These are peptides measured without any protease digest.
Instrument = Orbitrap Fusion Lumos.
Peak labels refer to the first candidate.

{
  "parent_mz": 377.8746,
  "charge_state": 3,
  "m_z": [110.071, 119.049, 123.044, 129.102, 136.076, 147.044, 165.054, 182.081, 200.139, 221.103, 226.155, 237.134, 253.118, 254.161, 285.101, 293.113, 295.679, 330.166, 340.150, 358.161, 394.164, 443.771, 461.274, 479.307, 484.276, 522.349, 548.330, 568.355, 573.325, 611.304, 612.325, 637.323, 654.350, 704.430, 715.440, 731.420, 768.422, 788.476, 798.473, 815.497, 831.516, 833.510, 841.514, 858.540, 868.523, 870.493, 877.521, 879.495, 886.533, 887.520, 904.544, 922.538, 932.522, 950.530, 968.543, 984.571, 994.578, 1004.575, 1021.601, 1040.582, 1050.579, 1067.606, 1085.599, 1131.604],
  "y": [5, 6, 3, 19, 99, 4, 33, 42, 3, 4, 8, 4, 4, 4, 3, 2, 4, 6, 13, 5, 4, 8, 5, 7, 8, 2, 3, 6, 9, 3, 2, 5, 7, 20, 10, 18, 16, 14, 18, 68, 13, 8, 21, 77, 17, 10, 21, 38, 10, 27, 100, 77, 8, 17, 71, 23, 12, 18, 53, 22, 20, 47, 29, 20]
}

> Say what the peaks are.
immonium Y at 136.076; a8 at 922.538; b7-CH4SO at 815.497; y1 at 182.081; b7 at 879.495; y7 at 887.520; y8 at 984.571; precursor at 1131.604; y6 at 731.420; b8 at 950.530; b8-CH4SO at 886.533; y7-NH3 at 870.493; y8-NH3++ at 484.276; b8-H2O at 932.522; b5 at 654.350; PRPK internal at 479.307; b5-NH3 at 637.323; y2 at 253.118

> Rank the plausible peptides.
M(ox)PRPRPKAY [99%]

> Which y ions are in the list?
y1, y2, y6, y7 and y8.